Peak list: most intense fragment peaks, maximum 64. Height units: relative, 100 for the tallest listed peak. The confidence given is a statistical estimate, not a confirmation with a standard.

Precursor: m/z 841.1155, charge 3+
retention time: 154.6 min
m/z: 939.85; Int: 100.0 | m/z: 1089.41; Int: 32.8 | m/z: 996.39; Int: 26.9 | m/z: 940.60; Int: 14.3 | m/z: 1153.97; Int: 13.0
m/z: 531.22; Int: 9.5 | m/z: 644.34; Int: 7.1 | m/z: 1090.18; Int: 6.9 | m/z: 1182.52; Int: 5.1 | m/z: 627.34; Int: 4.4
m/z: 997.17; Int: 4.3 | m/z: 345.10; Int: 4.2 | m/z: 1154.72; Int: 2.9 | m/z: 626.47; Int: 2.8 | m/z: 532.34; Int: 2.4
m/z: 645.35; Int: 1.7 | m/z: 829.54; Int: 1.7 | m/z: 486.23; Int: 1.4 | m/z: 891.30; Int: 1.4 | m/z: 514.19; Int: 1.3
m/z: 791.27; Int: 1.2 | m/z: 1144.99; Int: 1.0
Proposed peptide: (cam)-TGEWLPAETLDVIREYFIAIK
Certainty: 35%
Fragment annotation: y16++ = 939.85, y17++ = 996.39, y18++ = 1089.41, y19++ = 1153.97, y20++ = 1182.52, b3 = 345.10, b4 = 531.22, b5 = 644.34, b4 isotope = 532.34, b5 isotope = 645.35

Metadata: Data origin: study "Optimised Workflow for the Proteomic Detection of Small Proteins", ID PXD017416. The sample was taken from Bacillus subtilis subsp. subtilis str. 168. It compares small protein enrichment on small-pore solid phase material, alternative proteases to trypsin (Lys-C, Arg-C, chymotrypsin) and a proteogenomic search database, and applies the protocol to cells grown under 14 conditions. Conditions of this sample: strain: 168 trp+; material: cells; extract: Lys-C digest; method: LTQ Orbitrap Elite, CID. The protein sample was treated with trypsin for digestion. Precursor fragmentation: CID. Expect fragment mass errors of up to 0.5 m/z.